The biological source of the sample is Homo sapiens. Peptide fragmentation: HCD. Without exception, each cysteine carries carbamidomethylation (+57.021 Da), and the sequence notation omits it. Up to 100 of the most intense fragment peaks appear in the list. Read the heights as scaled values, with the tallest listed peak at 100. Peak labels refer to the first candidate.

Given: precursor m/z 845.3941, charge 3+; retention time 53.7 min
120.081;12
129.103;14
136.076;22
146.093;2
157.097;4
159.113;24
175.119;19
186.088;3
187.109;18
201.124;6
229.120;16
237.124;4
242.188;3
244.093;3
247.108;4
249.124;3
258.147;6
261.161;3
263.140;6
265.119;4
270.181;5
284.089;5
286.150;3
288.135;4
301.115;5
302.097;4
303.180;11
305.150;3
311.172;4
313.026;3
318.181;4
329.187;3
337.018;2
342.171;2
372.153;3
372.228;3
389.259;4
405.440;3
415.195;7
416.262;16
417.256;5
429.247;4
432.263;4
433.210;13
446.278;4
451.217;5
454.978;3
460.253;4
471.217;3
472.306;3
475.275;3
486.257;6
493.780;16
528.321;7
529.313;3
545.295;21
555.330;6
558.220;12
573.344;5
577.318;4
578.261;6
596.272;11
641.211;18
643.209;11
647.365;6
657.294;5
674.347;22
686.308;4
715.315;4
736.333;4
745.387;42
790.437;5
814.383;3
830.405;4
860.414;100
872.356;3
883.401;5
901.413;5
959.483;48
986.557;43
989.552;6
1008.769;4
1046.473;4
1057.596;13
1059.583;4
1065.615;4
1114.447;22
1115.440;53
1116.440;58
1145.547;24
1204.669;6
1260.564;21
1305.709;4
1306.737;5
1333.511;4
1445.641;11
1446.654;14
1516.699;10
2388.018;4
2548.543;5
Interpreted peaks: 120.081: Imm-F | 136.076: Imm-Y | 159.113: a2 | 175.119: y1 | 186.088: int(GQ) | 187.109: b2 | 201.124: int(EV-CO) | 229.120: int(EV) | 237.124: int(YT-CO) | 244.093: int(QD) | 247.108: int(YT-H2O) | 258.147: int(SAV) | 263.140: int(VY) | 265.119: int(YT) | 284.089: int(DGE-H2O) | 286.150: y2-NH3 | 301.115: int(GQD) | 302.097: int(DGE) | 303.180: y2 | 372.153: int(AGQD) | 416.262: y3 | 433.210: b4-H2O | 451.217: b4 | 596.272: b5-H2O | 674.347: y5 | 686.308: y12-NH3^2 | 745.387: y6 | 860.414: y7 | 901.413: b8-H2O | 959.483: y8 | 1145.547: y10 | 1260.564: y11 | 1445.641: y13 | 1446.654: b14 | 1516.699: y14
Best hit: SVYTYFSAVAGQDGEVDAEELQR
Posterior probability: 99%
Could also be: none close
Modified residues: none
Elemental formula: C110H164N28O41
Calculated monoisotopic mass: 2533.1609 Da
Precursor error: -0.2 ppm
Backbone bonds with an ion: 14 of 22
Species: Homo sapiens
Order not fixed by the main ion series: S1-V2, Y3-T4, Y5-V9, G11-Q12